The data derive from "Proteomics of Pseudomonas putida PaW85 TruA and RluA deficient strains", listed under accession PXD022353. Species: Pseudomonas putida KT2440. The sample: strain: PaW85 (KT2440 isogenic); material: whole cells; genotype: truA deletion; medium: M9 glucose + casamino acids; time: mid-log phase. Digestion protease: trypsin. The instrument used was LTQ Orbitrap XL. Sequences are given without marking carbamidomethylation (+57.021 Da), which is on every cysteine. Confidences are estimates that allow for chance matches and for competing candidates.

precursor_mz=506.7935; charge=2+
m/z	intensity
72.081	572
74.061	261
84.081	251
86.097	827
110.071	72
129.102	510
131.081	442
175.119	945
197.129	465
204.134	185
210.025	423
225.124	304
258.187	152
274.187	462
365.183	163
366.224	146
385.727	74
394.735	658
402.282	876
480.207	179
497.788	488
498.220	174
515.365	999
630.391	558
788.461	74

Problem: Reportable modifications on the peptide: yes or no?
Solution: Yes, the following: cyclisation to pyroglutamate on the N-terminus.

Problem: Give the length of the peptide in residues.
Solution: The peptide is 9 residues long.

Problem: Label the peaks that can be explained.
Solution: y1 = 175.12; y2 = 274.19; y3 = 402.28; y4 = 515.37; y4 2+ = 258.19; y5 = 630.39; y6 2+ = 366.22; y7 = 788.46; y7 2+ = 394.74; b2 = 225.12; b5 = 498.22; y7-H2O 2+ = 385.73; b4-H2O = 365.18; b5-H2O = 480.21; a2 = 197.13; parent-H2O 2+ = 497.79; Imm-V = 72.08; Imm-T = 74.06; Imm-K-NH3 = 84.08; Imm-L/I = 86.10

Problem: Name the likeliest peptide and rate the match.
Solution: [Gln->pyro-Glu]-QLGTDIKVR
Match probability: 99%

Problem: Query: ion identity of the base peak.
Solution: It is y4 at m/z 515.365: the last 4 residues (IKVR), charge 1+.

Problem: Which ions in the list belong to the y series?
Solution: y1, y2, y3, y4, y5, y6 and y7.

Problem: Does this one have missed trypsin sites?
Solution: 1; cleavage was missed after K7.